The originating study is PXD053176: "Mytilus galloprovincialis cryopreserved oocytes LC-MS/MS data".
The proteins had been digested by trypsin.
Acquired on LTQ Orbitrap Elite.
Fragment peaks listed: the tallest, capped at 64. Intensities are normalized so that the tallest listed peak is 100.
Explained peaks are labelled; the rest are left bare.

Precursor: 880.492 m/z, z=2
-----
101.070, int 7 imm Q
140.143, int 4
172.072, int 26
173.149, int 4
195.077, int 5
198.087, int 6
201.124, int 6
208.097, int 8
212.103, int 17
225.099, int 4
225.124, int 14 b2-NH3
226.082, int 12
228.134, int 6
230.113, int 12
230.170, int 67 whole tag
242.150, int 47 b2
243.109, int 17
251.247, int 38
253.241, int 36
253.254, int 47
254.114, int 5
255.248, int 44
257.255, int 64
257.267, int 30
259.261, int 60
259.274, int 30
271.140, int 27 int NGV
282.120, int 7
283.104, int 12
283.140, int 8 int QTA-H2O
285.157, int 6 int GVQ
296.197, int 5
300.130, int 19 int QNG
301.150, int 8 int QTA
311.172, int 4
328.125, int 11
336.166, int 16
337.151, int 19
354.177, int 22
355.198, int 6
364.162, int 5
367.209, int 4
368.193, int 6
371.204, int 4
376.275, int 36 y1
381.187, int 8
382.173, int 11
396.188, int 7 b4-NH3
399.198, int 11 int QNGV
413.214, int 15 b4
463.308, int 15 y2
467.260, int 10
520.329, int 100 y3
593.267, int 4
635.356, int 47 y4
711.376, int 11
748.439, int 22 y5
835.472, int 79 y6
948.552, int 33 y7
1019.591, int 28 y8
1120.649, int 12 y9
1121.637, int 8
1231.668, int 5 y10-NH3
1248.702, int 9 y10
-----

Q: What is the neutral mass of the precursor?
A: 1758.969 Da, the result of (m/z minus 1.00728) times 2.

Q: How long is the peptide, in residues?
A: It contains 15 residues.

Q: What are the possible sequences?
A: IQNGVQTAISIDGSK[TMT6plex], probability 0.99